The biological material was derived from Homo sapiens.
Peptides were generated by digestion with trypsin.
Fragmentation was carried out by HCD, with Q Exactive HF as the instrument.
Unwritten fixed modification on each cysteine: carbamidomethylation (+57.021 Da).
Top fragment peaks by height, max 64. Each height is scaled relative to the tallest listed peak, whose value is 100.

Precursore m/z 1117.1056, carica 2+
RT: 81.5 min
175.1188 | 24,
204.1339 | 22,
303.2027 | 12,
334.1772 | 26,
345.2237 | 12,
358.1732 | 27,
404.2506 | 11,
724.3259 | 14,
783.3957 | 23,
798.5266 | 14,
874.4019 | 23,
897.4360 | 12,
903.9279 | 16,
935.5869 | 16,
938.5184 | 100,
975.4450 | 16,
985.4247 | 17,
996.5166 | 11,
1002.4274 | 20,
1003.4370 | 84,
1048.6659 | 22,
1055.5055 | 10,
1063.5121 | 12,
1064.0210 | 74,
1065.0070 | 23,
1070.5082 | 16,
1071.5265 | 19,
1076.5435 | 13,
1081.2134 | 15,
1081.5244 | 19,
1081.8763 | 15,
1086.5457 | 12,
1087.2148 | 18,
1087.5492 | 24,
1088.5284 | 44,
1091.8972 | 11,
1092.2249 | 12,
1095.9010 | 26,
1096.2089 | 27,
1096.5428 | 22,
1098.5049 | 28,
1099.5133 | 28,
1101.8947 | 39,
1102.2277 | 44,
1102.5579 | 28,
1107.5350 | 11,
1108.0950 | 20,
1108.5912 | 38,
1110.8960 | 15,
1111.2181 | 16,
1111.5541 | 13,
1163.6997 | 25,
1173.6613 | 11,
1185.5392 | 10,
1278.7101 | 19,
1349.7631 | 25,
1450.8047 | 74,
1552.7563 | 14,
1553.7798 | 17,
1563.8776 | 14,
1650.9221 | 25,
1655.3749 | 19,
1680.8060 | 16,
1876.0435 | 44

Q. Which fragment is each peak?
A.
mz,ion
175.1188,y1 +R
345.2237,y3 +VA
798.5266,y7
935.5869,y8 +H
1048.6659,y9 +L
1163.6997,y10 +D
1278.7101,y11 +D
1349.7631,y12 +A
1450.8047,y13 +T
1563.8776,y14 +I
1650.9221,y15 +S
1876.0435,y17 +PQ
938.5184,y17^2+
358.1732,b3 +KND
783.3957,b7
1070.5082,b10 +TAD
1185.5392,b11 +D
1108.0950,precursor-H2O^2+
1108.5912,precursor-NH3^2+

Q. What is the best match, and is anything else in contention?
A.
* KNDPQSITADDLHQLLVVAR (confidence 99%)